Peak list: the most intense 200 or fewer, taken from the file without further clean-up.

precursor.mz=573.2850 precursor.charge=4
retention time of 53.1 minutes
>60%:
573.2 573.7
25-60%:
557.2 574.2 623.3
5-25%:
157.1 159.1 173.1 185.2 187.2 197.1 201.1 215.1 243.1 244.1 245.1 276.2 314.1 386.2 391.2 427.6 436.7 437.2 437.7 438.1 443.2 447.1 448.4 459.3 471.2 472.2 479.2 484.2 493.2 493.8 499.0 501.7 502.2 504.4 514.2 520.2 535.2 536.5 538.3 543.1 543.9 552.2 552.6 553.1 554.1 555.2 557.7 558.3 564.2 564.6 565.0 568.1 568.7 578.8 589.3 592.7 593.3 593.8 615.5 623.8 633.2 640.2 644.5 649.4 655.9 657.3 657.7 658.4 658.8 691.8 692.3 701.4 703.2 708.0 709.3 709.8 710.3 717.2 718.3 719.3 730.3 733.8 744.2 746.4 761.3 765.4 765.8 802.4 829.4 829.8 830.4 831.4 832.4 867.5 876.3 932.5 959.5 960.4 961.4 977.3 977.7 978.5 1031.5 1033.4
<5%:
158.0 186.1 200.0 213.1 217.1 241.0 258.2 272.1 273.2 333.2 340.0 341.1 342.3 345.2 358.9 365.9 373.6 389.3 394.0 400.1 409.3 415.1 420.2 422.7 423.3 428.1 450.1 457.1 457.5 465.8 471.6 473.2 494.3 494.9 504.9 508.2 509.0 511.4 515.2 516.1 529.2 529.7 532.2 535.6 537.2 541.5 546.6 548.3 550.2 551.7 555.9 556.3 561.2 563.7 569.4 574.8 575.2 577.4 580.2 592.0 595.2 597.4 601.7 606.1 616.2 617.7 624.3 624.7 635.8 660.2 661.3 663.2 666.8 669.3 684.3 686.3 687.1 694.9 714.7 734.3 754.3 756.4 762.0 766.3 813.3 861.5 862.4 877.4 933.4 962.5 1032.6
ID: RRELTDTLQAETDQLEDEK
Estimated confidence: 99%
Precursor error: +1.1 ppm
Bonds covered: 12 of 18
Species: Homo sapiens
Order not shown by the fragments: R1-L4, T5-T7, E18-K19
Interpreted peaks: 276.2 (y2); 391.2 (y3); 493.2 (b8++); 520.2 (y4); 555.2 (b4); 557.2 (b9++); 592.7 (b10++); 633.2 (y5); 657.3 (b11++); 709.8 (y12++); 761.3 (y6); 876.3 (y7); 877.4 (y7 13C); 977.3 (y8)

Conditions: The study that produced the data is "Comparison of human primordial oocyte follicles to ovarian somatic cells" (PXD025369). The specimen is from Homo sapiens. Conditions of this sample: clinical group: ovarian surgery patients. The digestion used trypsin. The instrument was Orbitrap Eclipse, and the fragmentation method was HCD. Fragments were measured at unit resolution, so match them within 0.5 m/z.